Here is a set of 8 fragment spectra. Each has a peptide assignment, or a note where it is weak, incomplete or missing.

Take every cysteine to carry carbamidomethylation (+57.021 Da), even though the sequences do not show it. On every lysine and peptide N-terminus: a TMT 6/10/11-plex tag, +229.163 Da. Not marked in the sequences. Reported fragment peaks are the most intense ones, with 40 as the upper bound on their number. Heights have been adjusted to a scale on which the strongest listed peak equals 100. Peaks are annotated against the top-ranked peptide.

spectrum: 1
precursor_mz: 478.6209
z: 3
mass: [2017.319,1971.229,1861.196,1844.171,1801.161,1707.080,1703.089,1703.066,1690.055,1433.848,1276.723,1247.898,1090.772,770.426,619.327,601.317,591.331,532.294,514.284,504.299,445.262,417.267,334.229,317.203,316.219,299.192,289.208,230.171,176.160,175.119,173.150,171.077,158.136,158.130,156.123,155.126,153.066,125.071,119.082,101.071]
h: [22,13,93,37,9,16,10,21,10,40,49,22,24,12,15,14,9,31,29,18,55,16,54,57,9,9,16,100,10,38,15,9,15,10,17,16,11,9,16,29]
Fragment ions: y(1) (175.119) | precursor (1433.848) | Imm-Q (101.071) | whole tag (230.171)
Ranked matches:
- LKNQTSER	40%

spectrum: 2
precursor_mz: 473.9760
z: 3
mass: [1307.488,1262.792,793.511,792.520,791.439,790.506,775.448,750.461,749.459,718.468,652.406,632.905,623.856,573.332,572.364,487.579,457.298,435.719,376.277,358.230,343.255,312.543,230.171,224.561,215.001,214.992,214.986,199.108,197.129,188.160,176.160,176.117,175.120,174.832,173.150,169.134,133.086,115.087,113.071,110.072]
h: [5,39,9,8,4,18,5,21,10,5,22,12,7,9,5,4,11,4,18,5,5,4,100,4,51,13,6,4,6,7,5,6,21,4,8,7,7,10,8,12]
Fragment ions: none made
Ranked matches: unknown

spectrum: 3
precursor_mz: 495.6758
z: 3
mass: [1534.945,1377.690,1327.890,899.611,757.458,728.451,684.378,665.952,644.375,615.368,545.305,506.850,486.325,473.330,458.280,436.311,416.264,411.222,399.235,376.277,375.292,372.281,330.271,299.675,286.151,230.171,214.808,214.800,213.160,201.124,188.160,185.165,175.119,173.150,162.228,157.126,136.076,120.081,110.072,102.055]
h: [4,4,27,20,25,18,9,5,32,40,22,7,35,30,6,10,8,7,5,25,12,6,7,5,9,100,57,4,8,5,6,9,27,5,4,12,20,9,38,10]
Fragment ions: y(1) (376.277) | y(2) (473.330) | b(4) (899.611) | b(5)^2 (506.850) | whole tag (230.171)
Ranked matches:
- LKAQIPK	50%

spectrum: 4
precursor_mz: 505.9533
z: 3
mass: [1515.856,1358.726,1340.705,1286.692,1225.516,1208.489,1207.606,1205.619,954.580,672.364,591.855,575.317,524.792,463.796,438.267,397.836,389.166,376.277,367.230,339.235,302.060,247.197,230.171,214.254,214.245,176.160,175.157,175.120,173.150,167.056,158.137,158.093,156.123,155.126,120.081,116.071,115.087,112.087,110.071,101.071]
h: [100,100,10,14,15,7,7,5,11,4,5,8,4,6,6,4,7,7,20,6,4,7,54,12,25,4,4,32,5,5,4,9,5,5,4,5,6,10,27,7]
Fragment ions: y(1) (175.120) | y(6)^2 (524.792) | y(7)^2 (575.317) | b(1) (367.230) | b(4) (954.580) | y(1)-17 (158.093) | a(1) (339.235) | precursor (1515.856) | Imm-H (110.071) | Imm-R-17 (112.087) | whole tag (230.171)
Ranked matches:
- HTKELNCR	75%

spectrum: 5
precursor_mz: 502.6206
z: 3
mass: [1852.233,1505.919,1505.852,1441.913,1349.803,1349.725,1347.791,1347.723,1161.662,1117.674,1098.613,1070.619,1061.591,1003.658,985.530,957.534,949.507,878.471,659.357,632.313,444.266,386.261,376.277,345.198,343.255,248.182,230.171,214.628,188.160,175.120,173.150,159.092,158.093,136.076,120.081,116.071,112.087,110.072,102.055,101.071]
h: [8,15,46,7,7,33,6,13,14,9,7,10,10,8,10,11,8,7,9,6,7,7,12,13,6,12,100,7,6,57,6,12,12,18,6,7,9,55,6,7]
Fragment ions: y(1) (175.120) | y(7) (1161.662) | b(1) (345.198) | b(2) (444.266) | b(4) (659.357) | y(1)-17 (158.093) | precursor (1505.852) | Imm-Q (101.071) | Imm-E (102.055) | Imm-R-17 (112.087) | Imm-W (159.092) | whole tag (230.171)
Ranked matches:
- DVSQWKER	65%

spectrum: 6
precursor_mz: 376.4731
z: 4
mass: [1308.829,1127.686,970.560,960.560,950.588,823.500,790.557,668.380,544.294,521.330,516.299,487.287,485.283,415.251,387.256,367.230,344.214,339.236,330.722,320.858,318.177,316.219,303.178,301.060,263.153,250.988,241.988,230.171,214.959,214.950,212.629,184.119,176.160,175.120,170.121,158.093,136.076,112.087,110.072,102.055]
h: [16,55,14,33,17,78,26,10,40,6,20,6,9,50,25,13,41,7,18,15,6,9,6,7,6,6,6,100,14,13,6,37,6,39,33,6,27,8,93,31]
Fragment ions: y(3) (790.557) | y(4) (950.588) | b(1) (367.230) | b(1)^2 (184.119) | b(2)^2 (212.629) | a(1) (339.236) | Imm-E (102.055) | Imm-H (110.072) | whole tag (230.171)
Ranked matches:
- HGECGKK	65%

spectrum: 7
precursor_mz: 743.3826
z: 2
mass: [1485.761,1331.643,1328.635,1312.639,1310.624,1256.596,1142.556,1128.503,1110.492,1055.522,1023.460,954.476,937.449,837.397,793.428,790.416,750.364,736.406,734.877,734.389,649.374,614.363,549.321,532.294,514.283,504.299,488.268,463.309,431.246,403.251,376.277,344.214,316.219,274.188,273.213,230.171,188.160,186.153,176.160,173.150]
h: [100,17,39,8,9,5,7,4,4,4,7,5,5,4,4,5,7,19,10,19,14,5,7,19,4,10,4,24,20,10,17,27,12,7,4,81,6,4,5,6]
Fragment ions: y(1) (376.277) | y(2) (463.309) | y(7) (954.476) | y(8) (1055.522) | y(9) (1142.556) | b(1) (344.214) | b(2) (431.246) | b(3) (532.294) | b(8) (1023.460) | b(9) (1110.492) | y(7)-17 (937.449) | b(3)-18 (514.283) | a(1) (316.219) | a(2) (403.251) | a(3) (504.299) | precursor-17^2 (734.877) | precursor (1485.761) | whole tag (230.171)
Ranked matches:
- NSTAGM(ox)ESSK	30%

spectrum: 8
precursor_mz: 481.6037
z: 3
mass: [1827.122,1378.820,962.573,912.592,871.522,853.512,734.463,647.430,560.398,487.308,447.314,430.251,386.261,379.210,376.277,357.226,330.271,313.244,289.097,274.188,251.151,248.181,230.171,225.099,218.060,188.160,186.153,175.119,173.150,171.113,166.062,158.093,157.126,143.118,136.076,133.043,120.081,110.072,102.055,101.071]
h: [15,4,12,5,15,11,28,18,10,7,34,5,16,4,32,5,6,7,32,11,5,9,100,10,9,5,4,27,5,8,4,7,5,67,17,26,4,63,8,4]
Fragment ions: none made
Ranked matches: not identified

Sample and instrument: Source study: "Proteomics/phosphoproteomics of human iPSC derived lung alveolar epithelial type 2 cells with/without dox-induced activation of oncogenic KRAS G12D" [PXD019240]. Biological source: Homo sapiens. Proteolysis: trypsin. What were the spectra measured on? Q Exactive HF-X. The software merged each recognised isotope cluster into one peak at charge 1.